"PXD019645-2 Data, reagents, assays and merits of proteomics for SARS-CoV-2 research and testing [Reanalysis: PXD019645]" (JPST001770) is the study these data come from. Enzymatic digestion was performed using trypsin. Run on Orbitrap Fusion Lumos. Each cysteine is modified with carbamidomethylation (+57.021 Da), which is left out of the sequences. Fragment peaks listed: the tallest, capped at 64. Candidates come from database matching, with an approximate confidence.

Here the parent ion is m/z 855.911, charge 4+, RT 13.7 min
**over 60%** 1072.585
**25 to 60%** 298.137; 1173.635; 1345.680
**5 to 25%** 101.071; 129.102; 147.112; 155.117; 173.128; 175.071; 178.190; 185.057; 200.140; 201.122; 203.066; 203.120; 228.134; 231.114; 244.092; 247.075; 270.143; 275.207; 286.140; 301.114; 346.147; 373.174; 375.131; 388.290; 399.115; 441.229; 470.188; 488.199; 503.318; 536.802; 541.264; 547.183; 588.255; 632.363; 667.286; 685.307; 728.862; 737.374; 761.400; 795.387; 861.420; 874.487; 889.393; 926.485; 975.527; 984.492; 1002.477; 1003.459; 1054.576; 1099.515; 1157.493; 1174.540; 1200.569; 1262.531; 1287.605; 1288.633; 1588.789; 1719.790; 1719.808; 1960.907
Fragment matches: 147.112 is y1 +K, 275.207 is y2 +K, 388.290 is y3 +L, 503.318 is y4 +D, 632.363 is y5 +E, 761.400 is y6 +E, 874.487 is y7 +L, 975.527 is y8 +T, 1072.585 is y9 +P, 536.802 is y9^2+, 1173.635 is y10 +T, 1345.680 is y12 +GD, 737.374 is y13^2+ +Q, 1719.808 is y15 +MD, 203.066 is b2 +DS, 373.174 is b4 +LG, 488.199 is b5 +D, 588.255 is b11^2+, 1262.531 is b12 +S, 129.102 is y1-18, 1054.576 is y9-18, 728.862 is y13-17^2+, 185.057 is b2-18, 298.137 is b3-18, 470.188 is b5-18, 1157.493 is b11-18, 175.071 is a2, 173.128 is int SL-28, 200.140 is int LN-28, 201.122 is int SL, 203.120 is int VM-28, 228.134 is int LN, 231.114 is int VM, 244.092 is int DQ, 247.075 is int MD, 286.140 is int LGD, 301.114 is int DQG, 375.131 is int MDQ, 685.307 is int PTLEED, 101.071 is immonium Q
Hits:
1) DSLGDIDSEKDSLNIVMDQGDTPTLEEDLKK (prob. 99%)
Molecular formula: C142H234N36O59S; Monoisotopic mass: 3419.6138 Da; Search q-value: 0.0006; Order not fixed by the main ion series: D1-S2, L3-G4, I6-D11, L13-V16, M17-D18, G20-D21